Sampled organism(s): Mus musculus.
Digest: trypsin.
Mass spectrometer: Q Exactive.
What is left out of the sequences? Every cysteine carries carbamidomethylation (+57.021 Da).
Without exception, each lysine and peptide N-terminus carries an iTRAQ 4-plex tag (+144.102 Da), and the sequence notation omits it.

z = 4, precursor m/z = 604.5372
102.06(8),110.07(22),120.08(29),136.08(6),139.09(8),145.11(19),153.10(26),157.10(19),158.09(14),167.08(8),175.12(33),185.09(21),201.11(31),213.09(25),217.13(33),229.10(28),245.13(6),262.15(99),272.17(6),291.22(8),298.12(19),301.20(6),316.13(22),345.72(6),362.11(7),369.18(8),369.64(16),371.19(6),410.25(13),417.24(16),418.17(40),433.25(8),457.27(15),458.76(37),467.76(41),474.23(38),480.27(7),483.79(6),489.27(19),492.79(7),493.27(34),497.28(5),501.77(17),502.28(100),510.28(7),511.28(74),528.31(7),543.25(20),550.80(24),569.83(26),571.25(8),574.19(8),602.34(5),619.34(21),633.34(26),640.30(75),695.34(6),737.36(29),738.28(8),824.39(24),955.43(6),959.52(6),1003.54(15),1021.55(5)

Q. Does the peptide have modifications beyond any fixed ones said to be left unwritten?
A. Yes, report phosphorylation on S16.

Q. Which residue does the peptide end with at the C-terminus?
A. R, that is, arginine.

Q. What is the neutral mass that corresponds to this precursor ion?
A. (m/z − 1.00728) × 4 = 2414.120 Da.

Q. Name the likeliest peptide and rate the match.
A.
#1 SKGSQGTSPFPMSPPS(+79.97)PDSR [99%]

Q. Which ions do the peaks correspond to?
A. 120.08 -> imm(F), 145.11 -> tag ion, 157.10 -> internal-SP-CO, 158.09 -> y1-NH3, 167.08 -> internal-SP-H2O, 175.12 -> y1, 185.09 -> internal-SP, 201.11 -> internal-PM-CO, 213.09 -> internal-PD, 229.10 -> internal-PM, 245.13 -> y2-NH3, 262.15 -> y2, 298.12 -> internal-PMS-H2O, 316.13 -> internal-PMS, 362.11 -> internal-PPS(+79.97), 369.18 -> y7-H3PO4²⁺, 369.64 -> y6²⁺, 417.24 -> b6²⁺, 418.17 -> y7²⁺, 458.76 -> b7-H2O²⁺, 467.76 -> b7²⁺, 474.23 -> y4, 502.28 -> b8-H2O²⁺, 511.28 -> b8²⁺, 543.25 -> y5-H3PO4, 550.80 -> b9-H2O²⁺, 574.19 -> internal-PPS(+79.97)PD, 633.34 -> b10²⁺, 640.30 -> y6-H3PO4, 737.36 -> y7-H3PO4, 738.28 -> y6, 824.39 -> y8-H3PO4, 955.43 -> y9-H3PO4, 1003.54 -> b8-H2O, 1021.55 -> b8

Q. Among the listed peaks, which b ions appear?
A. b6, b7, b8 and b10.

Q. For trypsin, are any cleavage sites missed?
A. 1 skipped, after K2.

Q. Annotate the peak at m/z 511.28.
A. mz=511.28; ion=b8²⁺; description=the first 8 residues (SKGSQGTS), charge 2+